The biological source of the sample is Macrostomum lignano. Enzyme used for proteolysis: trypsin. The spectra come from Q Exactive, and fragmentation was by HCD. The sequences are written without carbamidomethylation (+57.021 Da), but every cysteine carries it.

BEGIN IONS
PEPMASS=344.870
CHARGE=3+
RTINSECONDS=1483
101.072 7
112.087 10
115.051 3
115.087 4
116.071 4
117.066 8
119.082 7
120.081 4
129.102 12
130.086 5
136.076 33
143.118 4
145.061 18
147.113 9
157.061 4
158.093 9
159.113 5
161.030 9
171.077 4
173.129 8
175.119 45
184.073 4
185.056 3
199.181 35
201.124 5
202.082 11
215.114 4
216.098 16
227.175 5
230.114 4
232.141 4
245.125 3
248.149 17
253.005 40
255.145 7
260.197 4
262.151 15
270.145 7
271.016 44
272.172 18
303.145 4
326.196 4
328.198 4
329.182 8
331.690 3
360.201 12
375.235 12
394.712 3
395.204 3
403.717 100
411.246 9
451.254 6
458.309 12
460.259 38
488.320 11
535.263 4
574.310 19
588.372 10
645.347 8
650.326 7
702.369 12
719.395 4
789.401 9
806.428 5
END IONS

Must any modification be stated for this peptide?
No.

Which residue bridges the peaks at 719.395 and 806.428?
The peaks are 87.033 apart, matching serine (S) with residue mass 87.032.

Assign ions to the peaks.
175.119  y1 +R
272.172  y2 +P
331.690  y5²⁺ +AYR
719.395  y6 +G
360.201  y6²⁺
806.428  y7 +S
403.717  y7²⁺
460.259  y8²⁺ +L
227.175  b2 +LL
158.093  y1-NH3
255.145  y2-NH3
411.246  y3-NH3
574.310  y4-NH3
645.347  y5-NH3
702.369  y6-NH3
789.401  y7-NH3
394.712  y7-H2O²⁺
395.204  y7-NH3²⁺
451.254  y8-H2O²⁺
199.181  a2
117.066  int SG-CO
145.061  int SG
173.129  int LS-CO
201.124  int LS
216.098  int SGA
329.182  int LSGA
112.087  imm. R-NH3
136.076  imm. Y

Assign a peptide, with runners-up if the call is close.
LLSGAYRPR 0.99

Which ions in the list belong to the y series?
y1, y2, y5, y6, y7 and y8.